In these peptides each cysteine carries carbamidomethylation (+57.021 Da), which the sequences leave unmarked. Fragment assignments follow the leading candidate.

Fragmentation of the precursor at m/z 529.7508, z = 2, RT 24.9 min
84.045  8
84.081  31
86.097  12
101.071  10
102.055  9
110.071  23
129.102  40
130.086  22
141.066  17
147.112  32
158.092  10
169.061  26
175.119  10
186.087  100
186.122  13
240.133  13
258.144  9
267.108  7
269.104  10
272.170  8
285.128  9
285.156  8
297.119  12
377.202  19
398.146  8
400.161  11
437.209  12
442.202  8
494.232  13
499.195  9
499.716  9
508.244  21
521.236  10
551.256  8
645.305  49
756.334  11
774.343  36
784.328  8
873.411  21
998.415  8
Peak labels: 147.112: y1, 377.202: y3, 508.244: y4, 645.305: y5, 774.343: y6, 873.411: y7, 437.209: y7++, 494.232: y8++, 186.087: b2, 285.156: b3, 551.256: b5, 129.102: y1-H2O, 130.086: y1-NH3, 258.144: y2-H2O, 756.334: y6-H2O, 169.061: b2-NH3, 158.092: a2, 521.236: p-NH3++, 267.108: internal EH, 269.104: internal HM, 398.146: internal EHM, 499.195: internal EHMT, 84.045: Imm-E-H2O, 84.081: Imm-K-NH3, 102.055: Imm-E, 110.071: Imm-H
Matches: {"ANVEHMTEK": "99%"}
Molecular formula: C43H71N13O16S | Precursor error: +0.8 ppm | Cleavages seen: 7 of 8 | Protein match: ATP-dependent 6-phosphofructokinase, liver type (Pfkl, P12382) | Location: 606-614 | Protein's organism: Mus musculus

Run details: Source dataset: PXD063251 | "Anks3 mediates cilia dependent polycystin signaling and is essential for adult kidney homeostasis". The analysed material came from Mus musculus. Sample conditions: strain: Pkd1 flox/flox; Pax8rtTA; TetOCre; material: primary kidney cell culture; extract: anti-Anks3 immunoprecipitate, 75 kDa gel band. Cleaved with trypsin. Acquisition instrument: Q Exactive Plus.